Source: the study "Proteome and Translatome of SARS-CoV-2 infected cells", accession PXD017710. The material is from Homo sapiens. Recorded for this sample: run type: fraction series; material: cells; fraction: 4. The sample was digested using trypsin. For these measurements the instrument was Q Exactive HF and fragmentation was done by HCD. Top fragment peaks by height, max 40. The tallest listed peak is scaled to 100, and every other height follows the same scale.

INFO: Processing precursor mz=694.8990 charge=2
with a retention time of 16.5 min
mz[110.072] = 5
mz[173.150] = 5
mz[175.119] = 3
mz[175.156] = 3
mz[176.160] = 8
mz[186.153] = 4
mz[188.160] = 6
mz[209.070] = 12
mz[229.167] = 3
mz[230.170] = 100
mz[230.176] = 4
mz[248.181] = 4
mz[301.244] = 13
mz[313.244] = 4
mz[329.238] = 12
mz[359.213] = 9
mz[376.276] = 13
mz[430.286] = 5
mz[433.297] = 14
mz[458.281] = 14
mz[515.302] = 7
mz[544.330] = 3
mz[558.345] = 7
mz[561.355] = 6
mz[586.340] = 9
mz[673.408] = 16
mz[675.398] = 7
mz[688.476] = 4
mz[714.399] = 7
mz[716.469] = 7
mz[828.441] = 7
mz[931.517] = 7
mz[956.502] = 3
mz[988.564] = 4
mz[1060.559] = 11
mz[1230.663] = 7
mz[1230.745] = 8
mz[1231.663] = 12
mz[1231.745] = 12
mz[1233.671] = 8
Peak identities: y(1) +K(tmt) (376.28), y(2) +G (433.30), y(3) +Q (561.36), y(4) +N (675.40), y(7) +GAQ (931.52), y(8) +E (1060.56), b(1) +(tmt)-V (329.24), b(2) +E (458.28), b(3) +G (515.30), b(4) +A (586.34), b(5) +Q (714.40), b(6) +N (828.44), b(7) +Q (956.50), y(3)-NH3 (544.33), a(1) (301.24), a(2) (430.29), a(4) (558.35), cleaved tag (230.17)
Best candidate: (tmt)-VEGAQNQGK(tmt)
Posterior probability: 0.99
Molecular formula: C53[13C]8H103N15[15N]2O19
Theoretical neutral mass: 1387.7825 Da
Precursor mass error: +0.7 ppm
Intensity explained: 62%
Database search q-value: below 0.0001
Protein: Ribosome-binding protein 1 (RRBP1, Q9P2E9)
Stretches of unproven order: none